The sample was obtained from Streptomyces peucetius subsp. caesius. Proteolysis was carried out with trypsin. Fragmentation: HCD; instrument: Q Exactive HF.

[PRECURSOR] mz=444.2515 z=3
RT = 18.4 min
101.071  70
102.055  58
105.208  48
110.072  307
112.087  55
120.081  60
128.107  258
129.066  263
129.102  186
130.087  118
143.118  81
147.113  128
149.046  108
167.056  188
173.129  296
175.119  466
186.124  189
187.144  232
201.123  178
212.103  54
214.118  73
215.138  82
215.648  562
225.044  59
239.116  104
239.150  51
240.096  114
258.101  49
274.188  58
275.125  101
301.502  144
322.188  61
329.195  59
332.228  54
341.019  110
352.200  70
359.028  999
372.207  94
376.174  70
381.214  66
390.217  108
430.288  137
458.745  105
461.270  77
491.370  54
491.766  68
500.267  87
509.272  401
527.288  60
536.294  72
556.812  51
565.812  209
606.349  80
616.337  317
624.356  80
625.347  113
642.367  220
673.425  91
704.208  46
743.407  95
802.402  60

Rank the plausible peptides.
VTITHHPDVRR
ID confidence: secure, 99%

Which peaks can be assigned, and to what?
215.648 y3^2 | 175.119 y1 | 509.272 y8^2 | 616.337 y10^2 | 110.072 imm. H | 173.129 a2 | 187.144 int. TI-CO | 642.367 y5 | 565.812 y9^2 | 201.123 b2 | 430.288 y3 | 625.347 y5-NH3 | 390.217 y6^2 | 458.745 y7^2 | 239.116 int. TH | 275.125 int. HH | 500.267 y8-H2O^2 | 215.138 int. TI | 624.356 y5-H2O | 376.174 int. THH | 352.200 int. ITH | 381.214 y6-H2O^2 | 112.087 imm. R-NH3 | 556.812 y9-H2O^2